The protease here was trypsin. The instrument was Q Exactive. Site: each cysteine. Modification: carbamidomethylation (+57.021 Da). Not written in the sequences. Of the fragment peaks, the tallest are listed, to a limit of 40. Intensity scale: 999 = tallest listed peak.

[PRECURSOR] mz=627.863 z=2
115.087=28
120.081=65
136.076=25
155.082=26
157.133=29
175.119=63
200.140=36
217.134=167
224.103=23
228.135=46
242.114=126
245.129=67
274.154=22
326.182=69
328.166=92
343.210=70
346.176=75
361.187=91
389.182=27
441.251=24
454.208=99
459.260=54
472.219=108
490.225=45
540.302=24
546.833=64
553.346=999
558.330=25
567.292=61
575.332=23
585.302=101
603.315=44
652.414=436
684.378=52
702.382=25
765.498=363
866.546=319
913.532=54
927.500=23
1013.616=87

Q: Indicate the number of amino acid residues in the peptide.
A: It contains 12 residues.

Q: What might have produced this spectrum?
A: SGPFTLVPLPAR (99%)

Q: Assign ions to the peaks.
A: immonium F = 120.08, internal-GP = 155.08, y(1)+ = 175.12, internal-PF-CO = 217.13, b(3)-H2O+ = 224.10, b(3)+ = 242.11, internal-PF = 245.13, y(3)-NH3+ = 326.18, internal-PFT-H2O = 328.17, y(3)+ = 343.21, internal-PFT = 346.18, a(4)+ = 361.19, b(4)+ = 389.18, internal-PFTL = 459.26, b(5)-H2O+ = 472.22, b(5)+ = 490.23, y(10)-H2O++ = 546.83, y(5)+ = 553.35, internal-PFTLV = 558.33, b(6)-H2O+ = 585.30, b(6)+ = 603.32, y(6)+ = 652.41, b(7)-H2O+ = 684.38, b(7)+ = 702.38, y(7)+ = 765.50, y(8)+ = 866.55, y(9)+ = 1013.62

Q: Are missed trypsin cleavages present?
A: It has none.

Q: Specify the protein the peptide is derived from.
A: Ubiquinone biosynthesis protein UbiH (F7D13_14995, A0ABX6EL45, Methylocystis rosea), residues 210 to 221 (shared; other genes: 1).